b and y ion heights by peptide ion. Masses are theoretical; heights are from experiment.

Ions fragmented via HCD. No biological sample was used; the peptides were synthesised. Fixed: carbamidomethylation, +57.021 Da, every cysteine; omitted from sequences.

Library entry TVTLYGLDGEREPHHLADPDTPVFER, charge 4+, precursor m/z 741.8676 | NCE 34
> [1396.686,33] y12
> [1275.604,67] y22++
> [1259.627,160] y11
> [1194.072,54] y21++
> [1146.543,279] y10
> [1109.032,32] b20++
> [1109.020,32] y19++
> [1075.505,121] y9
> [1051.519,73] b19++
> [1051.506,73] y18++
> [1002.992,39] b18++
> [960.479,999] y8
> [958.474,51] y16++
> [922.116,109] y24+++
> [888.433,68] y23+++
> [863.426,55] y7
> [853.418,55] b15++
> [850.738,136] y22+++
> [815.902,42] y14++
> [796.384,272] y21+++
> [777.377,24] y20+++
> [767.376,30] y13++
> [748.399,405] y6
> [701.348,70] b19+++
> [701.340,70] y18+++
> [698.846,121] y12++
> [647.351,297] y5
> [550.298,89] y4
> [480.743,26] y8++
> [451.230,125] y3
> [324.179,122] y5++
> [302.171,241] b3
> [226.119,52] y3++
> [201.123,631] b2
> [175.119,280] y1

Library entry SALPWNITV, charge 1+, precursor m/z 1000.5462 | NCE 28
> [883.467,69] b8
> [842.477,166] y7
> [782.420,470] b7
> [729.393,999] y6
> [669.336,351] b6
> [632.340,21] y5
> [555.293,80] b5
> [446.261,48] y4
> [369.213,75] b4
> [332.218,8] y3
> [272.160,54] b3
> [219.134,40] y2
> [159.076,11] b2

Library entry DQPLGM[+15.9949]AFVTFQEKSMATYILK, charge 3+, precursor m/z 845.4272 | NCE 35
> [1183.639,80] y10
> [1146.094,104] y20++
> [1097.568,102] y19++
> [1054.597,172] y9
> [1041.026,225] y18++
> [938.997,76] y16++
> [926.502,197] y8
> [903.479,150] y15++
> [839.470,139] y7
> [829.945,122] y14++
> [780.411,151] y13++
> [708.429,129] y6
> [637.392,90] y5
> [536.344,82] y4
> [454.230,62] b4
> [373.281,101] y3
> [341.146,144] b3
> [260.197,432] y2
> [244.093,999] b2
> [147.113,700] y1

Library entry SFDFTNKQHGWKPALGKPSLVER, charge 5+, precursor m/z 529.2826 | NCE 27
> [738.855,152] b12++
> [716.068,324] y19+++
> [700.399,852] y6
> [682.385,141] y18+++
> [648.336,102] b17+++
> [647.896,70] y12++
> [644.371,65] y17+++
> [583.848,796] y11++
> [558.986,177] y15+++
> [553.257,67] b9++
> [535.322,145] y10++
> [516.314,132] y4
> [513.300,184] y14+++
> [499.803,90] y9++
> [443.261,48] y8++
> [414.751,37] y7++
> [403.230,225] y3
> [389.568,549] y11+++
> [350.703,982] y6++
> [350.135,362] b3
> [304.162,83] y2
> [235.108,999] b2
> [175.119,107] y1

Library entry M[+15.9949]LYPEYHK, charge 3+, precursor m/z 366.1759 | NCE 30
> [673.330,738] y5
> [576.278,442] y4
> [447.235,545] y3
> [424.190,277] b3
> [418.701,41] y6++
> [337.169,999] y5++
> [284.172,792] y2
> [261.127,266] b2
> [224.121,335] y3++
> [147.113,538] y1
> [142.589,30] y2++

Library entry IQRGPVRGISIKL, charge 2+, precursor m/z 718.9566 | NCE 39
> [1177.716,60] b11
> [1039.662,317] y10
> [982.641,54] y9
> [807.495,32] b7
> [786.520,37] y7
> [662.415,999] y12++
> [653.409,485] b12++
> [651.394,108] b6
> [630.419,36] y6
> [532.820,138] b10++
> [489.304,33] b9++
> [460.313,30] y4
> [455.272,47] b4
> [432.762,42] b8++
> [404.251,36] b7++
> [398.251,197] b3
> [260.197,388] y2
> [242.150,150] b2
> [132.102,144] y1

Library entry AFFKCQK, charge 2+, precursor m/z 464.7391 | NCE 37
> [857.434,52] y6
> [782.365,6] b6
> [710.365,592] y5
> [654.307,33] b5
> [563.297,554] y4
> [494.276,5] b4
> [435.202,999] y3
> [429.221,162] y6++
> [366.181,19] b3
> [355.686,213] y5++
> [282.152,38] y4++
> [275.171,137] y2
> [219.113,286] b2
> [147.113,126] y1

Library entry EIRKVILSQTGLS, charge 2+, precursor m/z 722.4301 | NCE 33
> [1225.726,322] b11
> [1067.657,685] b9
> [939.599,480] b8
> [852.567,851] b7
> [739.482,999] b6
> [705.378,165] y7
> [669.909,309] b12++
> [626.398,585] b5
> [613.367,894] b11++
> [584.856,258] b10++
> [534.332,337] b9++
> [527.330,251] b4
> [399.235,205] b3
> [377.203,202] y4
> [219.134,382] y2
> [106.050,134] y1